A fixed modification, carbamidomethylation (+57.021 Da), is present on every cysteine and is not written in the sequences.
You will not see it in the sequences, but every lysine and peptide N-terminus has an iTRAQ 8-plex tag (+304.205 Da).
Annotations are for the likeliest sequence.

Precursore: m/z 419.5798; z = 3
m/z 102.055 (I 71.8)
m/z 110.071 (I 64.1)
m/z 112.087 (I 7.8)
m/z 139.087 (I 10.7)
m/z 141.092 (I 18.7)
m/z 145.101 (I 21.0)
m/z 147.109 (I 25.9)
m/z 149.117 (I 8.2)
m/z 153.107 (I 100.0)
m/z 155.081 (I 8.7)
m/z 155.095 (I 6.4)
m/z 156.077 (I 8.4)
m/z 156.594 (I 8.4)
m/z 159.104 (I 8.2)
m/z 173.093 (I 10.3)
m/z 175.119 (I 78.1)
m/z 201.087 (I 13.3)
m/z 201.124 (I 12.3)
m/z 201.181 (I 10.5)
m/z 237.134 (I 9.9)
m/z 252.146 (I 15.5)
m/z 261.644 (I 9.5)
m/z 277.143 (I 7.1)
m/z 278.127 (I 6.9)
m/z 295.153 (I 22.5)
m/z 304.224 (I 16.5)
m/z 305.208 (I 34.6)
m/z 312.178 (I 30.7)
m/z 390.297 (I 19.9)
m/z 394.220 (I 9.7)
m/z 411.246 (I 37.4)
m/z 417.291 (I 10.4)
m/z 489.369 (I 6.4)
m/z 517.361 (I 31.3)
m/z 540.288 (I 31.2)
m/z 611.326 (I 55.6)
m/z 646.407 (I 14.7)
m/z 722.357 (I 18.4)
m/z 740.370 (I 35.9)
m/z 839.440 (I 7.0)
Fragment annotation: y1 at 175.12, y2 at 312.18, y2++ at 156.59, y3 at 411.25, y4 at 540.29, y5 at 611.33, y6 at 740.37, y7 at 839.44, b2 at 517.36, b3 at 646.41, y2-NH3 at 295.15, y3-NH3 at 394.22, y4-H2O++ at 261.64, y6-H2O at 722.36, a1 at 390.30, a2 at 489.37, int EA-CO at 173.09, int EA at 201.09, int VH at 237.13, imm(E) at 102.06, imm(H) at 110.07, imm(R-NH3) at 112.09
Candidate: LVEAEVHR, 0.99
Mods: only the fixed ones
Chemical formula: C48[13C]7H93N16[15N]O16
Calculated mass: 1255.7191 Da
Intensity explained: 64%
Backbone bonds with an ion: 7 of 7
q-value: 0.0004
Observed mass: 1255.718 Da

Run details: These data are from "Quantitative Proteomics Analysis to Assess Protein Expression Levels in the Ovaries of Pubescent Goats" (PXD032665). The sample is from Capra hircus. Conditions of this sample: strain: Anhui white goat; material: ovary; itraq mix: prepubertal and pubertal ovaries. The proteins were cleaved with trypsin. Data acquired on Q Exactive HF.